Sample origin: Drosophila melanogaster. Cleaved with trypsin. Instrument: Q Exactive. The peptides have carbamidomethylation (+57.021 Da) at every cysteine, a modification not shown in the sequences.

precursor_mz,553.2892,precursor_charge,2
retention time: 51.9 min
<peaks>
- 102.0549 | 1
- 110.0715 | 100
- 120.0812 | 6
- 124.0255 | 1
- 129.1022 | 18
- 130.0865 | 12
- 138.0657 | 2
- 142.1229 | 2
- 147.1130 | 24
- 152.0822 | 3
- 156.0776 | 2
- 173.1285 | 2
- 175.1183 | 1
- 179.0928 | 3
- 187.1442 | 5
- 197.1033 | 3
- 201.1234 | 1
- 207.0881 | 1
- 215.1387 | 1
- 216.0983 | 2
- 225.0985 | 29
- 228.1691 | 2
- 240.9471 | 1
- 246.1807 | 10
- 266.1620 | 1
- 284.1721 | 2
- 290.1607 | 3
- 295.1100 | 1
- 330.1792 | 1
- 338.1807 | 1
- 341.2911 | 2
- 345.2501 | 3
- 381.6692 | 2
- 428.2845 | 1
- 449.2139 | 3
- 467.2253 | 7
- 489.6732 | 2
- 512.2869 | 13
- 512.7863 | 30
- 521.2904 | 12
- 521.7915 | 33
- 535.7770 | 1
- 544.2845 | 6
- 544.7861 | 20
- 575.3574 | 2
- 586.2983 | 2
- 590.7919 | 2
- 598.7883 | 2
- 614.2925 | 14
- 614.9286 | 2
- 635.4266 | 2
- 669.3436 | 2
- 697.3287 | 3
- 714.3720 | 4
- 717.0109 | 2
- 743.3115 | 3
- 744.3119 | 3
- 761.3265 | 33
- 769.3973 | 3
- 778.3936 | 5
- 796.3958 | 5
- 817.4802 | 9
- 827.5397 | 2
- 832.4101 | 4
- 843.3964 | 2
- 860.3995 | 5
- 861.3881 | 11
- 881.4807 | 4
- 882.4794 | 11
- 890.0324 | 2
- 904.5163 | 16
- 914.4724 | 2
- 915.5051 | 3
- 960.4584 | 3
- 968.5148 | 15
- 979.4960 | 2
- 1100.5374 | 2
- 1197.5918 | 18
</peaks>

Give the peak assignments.
mz,ion
147.1130,y1
246.1807,y2
345.2501,y3
881.4807,y7
968.5148,y8
225.0985,b2
338.1807,b3
467.2253,b4
614.2925,b5
761.3265,b6
860.3995,b7
129.1022,y1-H2O
130.0865,y1-NH3
228.1691,y2-H2O
428.2845,y4-CH4SO
575.3574,y5-CH4SO
817.4802,y7-CH4SO
904.5163,y8-CH4SO
207.0881,b2-H2O
449.2139,b4-H2O
697.3287,b6-CH4SO
743.3115,b6-H2O
796.3958,b7-CH4SO
197.1033,a2
586.2983,a5
521.2904,p-CH4SO^2
544.2845,p-H2O^2
173.1285,internal SL-CO
201.1234,internal SL
295.1100,internal FM(+15.99)
102.0549,imm(E)
110.0715,imm(H)
120.0812,imm(F)

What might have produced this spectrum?
HSLEFM(+15.99)VVK
Estimated probability: 99%

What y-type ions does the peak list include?
y1, y2, y3, y7 and y8.

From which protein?
Male fertility factor kl5 (kl-5, Q5LJN5), residues 199 to 207.

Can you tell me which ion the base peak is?
The peak at m/z 110.0715 comes from imm(H), that is, the immonium ion of histidine.

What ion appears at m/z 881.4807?
The peak at m/z 881.4807 comes from y7, that is, the last 7 residues (LEFMVVK), charge 1+.